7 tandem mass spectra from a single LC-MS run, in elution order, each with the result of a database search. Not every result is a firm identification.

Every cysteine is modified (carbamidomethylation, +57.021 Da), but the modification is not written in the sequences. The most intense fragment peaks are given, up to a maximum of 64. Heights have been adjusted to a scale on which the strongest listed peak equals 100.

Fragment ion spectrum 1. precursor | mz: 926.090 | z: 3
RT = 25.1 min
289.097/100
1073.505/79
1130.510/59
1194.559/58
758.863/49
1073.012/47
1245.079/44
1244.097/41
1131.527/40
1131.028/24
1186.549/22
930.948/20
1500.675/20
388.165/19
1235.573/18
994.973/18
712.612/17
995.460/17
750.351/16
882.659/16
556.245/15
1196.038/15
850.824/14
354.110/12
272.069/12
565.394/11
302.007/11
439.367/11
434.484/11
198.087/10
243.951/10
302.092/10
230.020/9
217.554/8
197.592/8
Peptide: CQVQDGVQACIPMSTGTCHVSGARR picked at isotope +1 (confidence 0.90)
Fragment assignments:
289.097	b2
1073.505	y20 2+ isotope
1130.510	y21 2+
1194.559	y22 2+
758.863	y14 2+
1073.012	y20 2+
1244.097	y23 2+
930.948	y17 2+
388.165	b3
1235.573	y23-NH3 2+
994.973	y18 2+
750.351	y14-NH3 2+
272.069	b2-NH3

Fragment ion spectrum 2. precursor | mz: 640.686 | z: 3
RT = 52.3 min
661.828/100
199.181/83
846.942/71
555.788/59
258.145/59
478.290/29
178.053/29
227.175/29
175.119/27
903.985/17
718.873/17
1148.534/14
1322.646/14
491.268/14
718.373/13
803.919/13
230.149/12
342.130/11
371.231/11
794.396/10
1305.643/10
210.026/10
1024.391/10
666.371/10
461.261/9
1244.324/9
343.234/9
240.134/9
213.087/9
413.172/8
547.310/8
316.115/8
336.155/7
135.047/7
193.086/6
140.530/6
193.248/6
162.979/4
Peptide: ILSGIIPDEAVFADFRR picked at isotope +1 (confidence 0.99)
Fragment assignments:
661.828	y11 2+
199.181	a2
846.942	y15 2+
555.788	y9 2+
258.145	internal LSG
478.290	y3
227.175	b2
175.119	y1
718.873	y12 2+ isotope
1322.646	y11
491.268	y8 2+
718.373	y12 2+
342.130	internal PDE
371.231	b4
794.396	y6-NH3
461.261	y3-NH3
343.234	a4
240.134	internal LSG-H2O
213.087	internal PD
316.115	internal DEA

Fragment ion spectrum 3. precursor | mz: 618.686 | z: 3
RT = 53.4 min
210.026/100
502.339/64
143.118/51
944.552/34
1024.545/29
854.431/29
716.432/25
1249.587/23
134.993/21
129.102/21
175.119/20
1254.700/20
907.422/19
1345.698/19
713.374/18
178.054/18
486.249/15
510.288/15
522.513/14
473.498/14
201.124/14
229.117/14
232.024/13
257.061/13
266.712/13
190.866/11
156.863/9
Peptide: GIVEKADPVDLVDILTR picked at isotope +1 (confidence 0.90)
Fragment assignments:
502.339	y4
143.118	a2
944.552	y8
1024.545	b10
716.432	y6
175.119	y1
713.374	b7
510.288	b5-NH3

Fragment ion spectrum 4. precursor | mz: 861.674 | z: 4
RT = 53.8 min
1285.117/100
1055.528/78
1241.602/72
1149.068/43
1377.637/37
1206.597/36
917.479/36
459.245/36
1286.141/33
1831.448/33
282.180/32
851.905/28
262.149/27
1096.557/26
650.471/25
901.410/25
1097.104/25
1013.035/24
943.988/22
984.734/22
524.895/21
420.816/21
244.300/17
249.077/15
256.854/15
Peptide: VSLAMAGLMSADSVSHALQVQQWDGELRAESR picked at isotope +1 (confidence 0.50)
Fragment assignments:
1285.117	y23 2+
1055.528	y18 2+
1241.602	y22 2+
917.479	y8
459.245	y8 2+
282.180	b3-H2O
262.149	y2
1096.557	y19-NH3 2+

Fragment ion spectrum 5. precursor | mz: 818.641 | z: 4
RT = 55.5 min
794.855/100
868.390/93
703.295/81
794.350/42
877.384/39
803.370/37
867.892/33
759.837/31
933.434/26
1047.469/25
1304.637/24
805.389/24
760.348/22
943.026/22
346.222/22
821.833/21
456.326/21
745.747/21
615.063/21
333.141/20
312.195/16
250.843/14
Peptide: MAYRHETLCNELSFLVEAVKTEASGTQGE picked at isotope +1 (confidence 0.60)
Fragment assignments:
794.855	b13-NH3 2+
868.390	b14-NH3 2+
703.295	b11 2+
794.350	b13-H2O 2+
803.370	b13 2+
867.892	b14-H2O 2+
759.837	b12 2+
933.434	b15 2+
333.141	y3

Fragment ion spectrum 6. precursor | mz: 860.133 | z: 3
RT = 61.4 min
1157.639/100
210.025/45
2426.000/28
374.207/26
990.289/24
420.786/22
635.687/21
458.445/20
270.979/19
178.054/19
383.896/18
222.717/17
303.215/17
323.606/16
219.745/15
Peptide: TTDLNPIYIFIQPPSMSILEKR picked at isotope +2 (confidence 0.60)
Fragment assignments:
1157.639	y10
374.207	internal PIY
303.215	y2

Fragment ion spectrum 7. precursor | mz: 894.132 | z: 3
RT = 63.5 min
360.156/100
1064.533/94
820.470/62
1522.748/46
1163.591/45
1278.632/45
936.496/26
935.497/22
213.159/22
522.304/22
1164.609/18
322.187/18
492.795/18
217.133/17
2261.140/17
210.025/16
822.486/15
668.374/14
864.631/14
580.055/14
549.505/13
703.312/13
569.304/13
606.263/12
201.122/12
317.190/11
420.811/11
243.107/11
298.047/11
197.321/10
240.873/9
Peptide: VLVNNQYVNLPFDVEDGQLSIFR picked at isotope +1 (confidence 0.90)
Fragment assignments:
360.156	internal PFD
1064.533	y9
820.470	y7
1522.748	y13
1163.591	y10
1278.632	y11
936.496	y8 isotope
935.497	y8
213.159	b2
522.304	y4
322.187	y2
668.374	b6
201.122	internal LS
243.107	internal NQ

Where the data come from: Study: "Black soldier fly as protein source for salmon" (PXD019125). The sample is from Salmo salar. Skin mucus soluble protein (20 µg in PBS, pH 8 with ammonium bicarbonate) digested with trypsin overnight; nanoLC (Ultimate 3000) coupled to Q Exactive LC-MS/MS; MaxQuant label-free (MaxLFQ) quantification against salmon proteome. Experimental condition: material: skin mucus; time: 7 weeks of feeding. The digesting enzyme was trypsin. The mass spectrometer used was Q Exactive, with HCD as the fragmentation method.